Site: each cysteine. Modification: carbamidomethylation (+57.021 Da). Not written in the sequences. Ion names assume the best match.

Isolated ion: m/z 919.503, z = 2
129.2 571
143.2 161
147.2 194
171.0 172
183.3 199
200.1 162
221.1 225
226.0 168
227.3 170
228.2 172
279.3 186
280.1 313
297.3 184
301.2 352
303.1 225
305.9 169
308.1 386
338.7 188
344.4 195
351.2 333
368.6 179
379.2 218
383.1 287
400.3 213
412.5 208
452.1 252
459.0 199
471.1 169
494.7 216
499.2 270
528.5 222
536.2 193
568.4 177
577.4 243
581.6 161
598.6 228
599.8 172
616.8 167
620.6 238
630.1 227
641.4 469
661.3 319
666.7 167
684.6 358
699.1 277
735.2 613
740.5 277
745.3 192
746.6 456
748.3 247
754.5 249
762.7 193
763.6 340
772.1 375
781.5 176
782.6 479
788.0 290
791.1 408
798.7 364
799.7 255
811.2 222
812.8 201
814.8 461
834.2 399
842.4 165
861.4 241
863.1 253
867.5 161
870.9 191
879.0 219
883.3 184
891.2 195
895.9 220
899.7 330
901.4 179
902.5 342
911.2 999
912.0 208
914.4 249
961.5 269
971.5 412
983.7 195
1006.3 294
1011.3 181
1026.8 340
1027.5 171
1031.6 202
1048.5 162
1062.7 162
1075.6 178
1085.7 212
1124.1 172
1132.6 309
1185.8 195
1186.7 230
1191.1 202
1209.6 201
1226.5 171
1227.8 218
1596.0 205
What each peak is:
  129.2 y2-H2O
  641.4 y6
  971.5 y9
  791.1 y15++
  740.5 y7
  754.5 b7
  400.3 y4
  1185.8 y11
  147.2 y2
  1027.5 b9
  867.5 b8
Rank 1: KEQGPLTLCAVIQRPGA (prob. 0.99)
Calculated monoisotopic mass: 1836.9880 Da; Bond coverage: 9 of 16; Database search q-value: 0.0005; Taxon: Methylorubrum extorquens; Observed mass: 1836.991 Da; Order not fixed by the main ion series: K1-E2, Q3-L6, I12-Q13, R14-P15, G16-A17

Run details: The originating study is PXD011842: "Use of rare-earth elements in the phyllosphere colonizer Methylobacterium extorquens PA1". Sampled organism(s): Methylorubrum extorquens PA1. Sample conditions: strain: PA1; material: bacterial cells; setting: in planta (Arabidopsis thaliana phyllosphere). The digesting enzyme was trypsin. The instrument was Orbitrap Fusion, and the fragmentation method was HCD. Fragment tolerance: 0.5 m/z.